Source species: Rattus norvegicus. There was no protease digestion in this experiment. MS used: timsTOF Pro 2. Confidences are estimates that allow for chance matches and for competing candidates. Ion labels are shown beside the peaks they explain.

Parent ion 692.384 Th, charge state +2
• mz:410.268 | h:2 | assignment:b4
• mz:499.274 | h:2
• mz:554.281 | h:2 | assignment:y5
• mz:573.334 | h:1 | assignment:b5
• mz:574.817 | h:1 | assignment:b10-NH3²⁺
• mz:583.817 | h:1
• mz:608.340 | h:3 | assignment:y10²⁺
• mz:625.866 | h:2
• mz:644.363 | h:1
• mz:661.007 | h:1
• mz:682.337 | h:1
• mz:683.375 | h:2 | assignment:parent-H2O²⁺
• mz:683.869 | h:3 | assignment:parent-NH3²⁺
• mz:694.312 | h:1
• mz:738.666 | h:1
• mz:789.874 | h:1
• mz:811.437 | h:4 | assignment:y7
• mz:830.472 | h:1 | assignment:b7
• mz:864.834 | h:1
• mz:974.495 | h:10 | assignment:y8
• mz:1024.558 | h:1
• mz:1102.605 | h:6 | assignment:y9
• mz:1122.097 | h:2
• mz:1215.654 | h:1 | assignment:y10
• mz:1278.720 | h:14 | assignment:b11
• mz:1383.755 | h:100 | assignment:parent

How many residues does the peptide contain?
Peptide length = 12 residues.

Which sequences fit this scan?
  PAIKYTRPTHLS [99%]

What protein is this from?
Microtubule-associated protein 2 (Map2, P15146), residues 1496 to 1507.

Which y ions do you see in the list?
y5, y7, y8, y9 and y10.

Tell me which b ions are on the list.
b4, b5, b7 and b11.

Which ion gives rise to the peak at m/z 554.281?
The peak at m/z 554.281 belongs to y5, i.e. the last 5 residues (PTHLS), charge 1+.